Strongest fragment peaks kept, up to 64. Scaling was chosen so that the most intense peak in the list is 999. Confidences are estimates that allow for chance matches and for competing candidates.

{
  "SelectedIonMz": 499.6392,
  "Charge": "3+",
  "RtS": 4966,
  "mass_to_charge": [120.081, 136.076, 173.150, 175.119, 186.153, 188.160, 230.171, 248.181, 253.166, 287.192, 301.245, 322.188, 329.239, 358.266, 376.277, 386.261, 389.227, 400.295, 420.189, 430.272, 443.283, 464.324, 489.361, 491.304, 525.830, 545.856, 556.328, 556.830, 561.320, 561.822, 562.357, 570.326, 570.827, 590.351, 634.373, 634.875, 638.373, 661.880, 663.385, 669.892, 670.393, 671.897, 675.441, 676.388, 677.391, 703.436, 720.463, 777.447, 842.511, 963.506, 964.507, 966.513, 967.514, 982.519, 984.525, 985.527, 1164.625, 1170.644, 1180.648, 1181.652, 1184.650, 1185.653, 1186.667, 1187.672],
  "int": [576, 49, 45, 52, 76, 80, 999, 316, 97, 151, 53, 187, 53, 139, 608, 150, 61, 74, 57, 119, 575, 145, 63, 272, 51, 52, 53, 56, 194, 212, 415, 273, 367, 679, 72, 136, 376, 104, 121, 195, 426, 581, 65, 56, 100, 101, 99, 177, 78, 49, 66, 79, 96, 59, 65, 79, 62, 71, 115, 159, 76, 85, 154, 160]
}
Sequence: [+229.1629]-GVGFIRFDK[+229.1629], 0.99
Modified residues: a TMT 6/10/11-plex tag on the N-terminus and a TMT 6/10/11-plex tag on K9
Chemical formula: C65[13C]8H115N15[15N]2O16
Precursor mass error: +2.7 ppm
Explained intensity: 53%
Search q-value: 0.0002
Observed mass: 1495.896 Da
Ion assignments: 120.08 is immonium F, 230.17 is cleaved tag, 287.19 is b1, 358.27 is a2, 376.28 is y1, 386.26 is b2, 389.23 is y4-NH3(2+), 430.27 is b6(2+), 443.28 is b3, 491.30 is y2, 556.33 is y7(2+), 556.83 is y7(2+) iso1, 561.32 is b8(2+), 561.82 is b8(2+) iso1, 562.36 is a4, 590.35 is b4, 638.37 is y3, 675.44 is a5, 703.44 is b5, 777.45 is y4-NH3, 842.51 is b6-NH3

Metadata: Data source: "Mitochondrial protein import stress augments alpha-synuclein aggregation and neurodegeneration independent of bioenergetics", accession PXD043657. Taxon: Mus musculus. Conditions of this sample: material: spinal cord, Triton X-100 insoluble fraction; extract: 0.5% Triton X-100 insoluble fraction. The peptides result from digestion with trypsin. Data were collected on Orbitrap Fusion Lumos.